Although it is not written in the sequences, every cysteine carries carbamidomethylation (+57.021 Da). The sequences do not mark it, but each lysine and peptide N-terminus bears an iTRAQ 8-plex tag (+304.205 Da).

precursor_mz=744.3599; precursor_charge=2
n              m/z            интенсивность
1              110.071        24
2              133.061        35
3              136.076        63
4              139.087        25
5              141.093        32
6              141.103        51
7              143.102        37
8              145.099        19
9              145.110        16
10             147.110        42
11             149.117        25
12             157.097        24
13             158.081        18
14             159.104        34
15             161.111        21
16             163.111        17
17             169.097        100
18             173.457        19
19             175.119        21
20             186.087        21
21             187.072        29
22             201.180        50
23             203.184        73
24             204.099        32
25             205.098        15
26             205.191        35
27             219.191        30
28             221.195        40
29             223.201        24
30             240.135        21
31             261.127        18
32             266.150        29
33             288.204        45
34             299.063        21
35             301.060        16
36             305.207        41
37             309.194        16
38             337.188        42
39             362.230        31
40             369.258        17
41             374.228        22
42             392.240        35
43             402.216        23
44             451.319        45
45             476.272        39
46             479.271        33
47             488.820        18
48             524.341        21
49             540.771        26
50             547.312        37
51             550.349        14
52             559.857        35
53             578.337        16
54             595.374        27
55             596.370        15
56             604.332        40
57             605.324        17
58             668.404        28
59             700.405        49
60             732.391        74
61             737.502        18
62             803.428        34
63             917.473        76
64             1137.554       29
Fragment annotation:
ion	m/z
y1	133.061
Y immonium	136.076
y2-H2O	186.087
y2-NH3	187.072
y2	204.099
b1	362.230
b2	476.272
b3	547.312
b4	604.332
b5	732.391
b6	803.428
b7	917.473
b9	1137.554
Leading candidate: GNAGQANYGFAN
Estimated probability: 99%
Modifications: only the fixed ones
Bond coverage: 10 of 11
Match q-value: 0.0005
Termini: one end was not made by the enzyme
Order not fixed by the main ion series: Y8-G9

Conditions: This sample is of Sus scrofa domesticus origin. Sample conditions: run type: fraction series; strain: Duroc x Landrace x Large White crossbred; material: longissimus dorsi skeletal muscle; multiplexed diets: control (1.31% lysine), lysine deficiency (0.83% lysine), lysine rescue, pooled reference; fraction: 12. Protein digestion was performed with trypsin. The mass spectrometer used was Orbitrap Fusion, with HCD as the fragmentation method.